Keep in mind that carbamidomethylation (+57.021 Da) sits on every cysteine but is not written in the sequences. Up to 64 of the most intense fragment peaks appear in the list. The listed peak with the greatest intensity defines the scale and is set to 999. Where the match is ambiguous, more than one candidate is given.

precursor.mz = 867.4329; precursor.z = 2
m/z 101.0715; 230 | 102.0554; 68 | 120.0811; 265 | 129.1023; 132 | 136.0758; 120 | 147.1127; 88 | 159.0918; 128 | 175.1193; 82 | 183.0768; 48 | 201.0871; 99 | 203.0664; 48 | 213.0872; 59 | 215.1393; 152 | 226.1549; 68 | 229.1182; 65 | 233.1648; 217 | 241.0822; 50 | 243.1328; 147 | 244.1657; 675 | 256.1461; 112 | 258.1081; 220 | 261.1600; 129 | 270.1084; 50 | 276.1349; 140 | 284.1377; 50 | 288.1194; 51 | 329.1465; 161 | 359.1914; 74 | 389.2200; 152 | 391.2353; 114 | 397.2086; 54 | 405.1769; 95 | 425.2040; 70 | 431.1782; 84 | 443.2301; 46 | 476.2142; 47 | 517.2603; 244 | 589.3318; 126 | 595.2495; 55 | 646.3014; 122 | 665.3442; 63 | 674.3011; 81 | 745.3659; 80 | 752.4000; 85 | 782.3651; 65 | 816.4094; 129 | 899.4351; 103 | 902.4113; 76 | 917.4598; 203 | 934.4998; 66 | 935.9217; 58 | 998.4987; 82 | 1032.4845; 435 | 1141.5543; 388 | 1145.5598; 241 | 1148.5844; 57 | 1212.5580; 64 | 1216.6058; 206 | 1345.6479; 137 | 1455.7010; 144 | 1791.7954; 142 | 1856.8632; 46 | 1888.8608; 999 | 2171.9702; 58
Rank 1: LFQEAIDTAVESADPK - secure, 99%
Modified residues: none | Mass error: -0.4 ppm | Bonds covered: 13 of 15 | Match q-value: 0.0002 | Protein's organism: Trypanosoma brucei | Order taken from the database: L1-F2, S12-A13
Explained peaks:
147.1127 y(1)
244.1657 y(2)
359.1914 y(3)
517.2603 y(5)
646.3014 y(6)
745.3659 y(7)
816.4094 y(8)
917.4598 y(9)
1032.4845 y(10)
1145.5598 y(11)
1216.6058 y(12)
1345.6479 y(13)
261.1600 b(2)
389.2200 b(3)
129.1023 y(1)-H2O
226.1549 y(2)-H2O
1455.7010 y(14)-H2O
233.1648 a(2)
183.0768 int(EA-H2O)
201.0871 int(EA)
213.0872 int(DP)
229.1182 int(ID)
258.1081 int(QE)
270.1084 int(DTA-H2O)
276.1349 int(FQ)
288.1194 int(DTA)
329.1465 int(QEA)
405.1769 int(FQE)
476.2142 int(FQEA)
101.0715 immonium Q
102.0554 immonium E
120.0811 immonium F

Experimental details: The specimen is from Trypanosoma brucei. The sample: material: cells; time: bloodstream form. Protein digestion was performed with trypsin. Instrument for these spectra: Q Exactive. These are deconvoluted peaks, so an ion of higher charge, the precursor included, can appear at its 1+ m/z.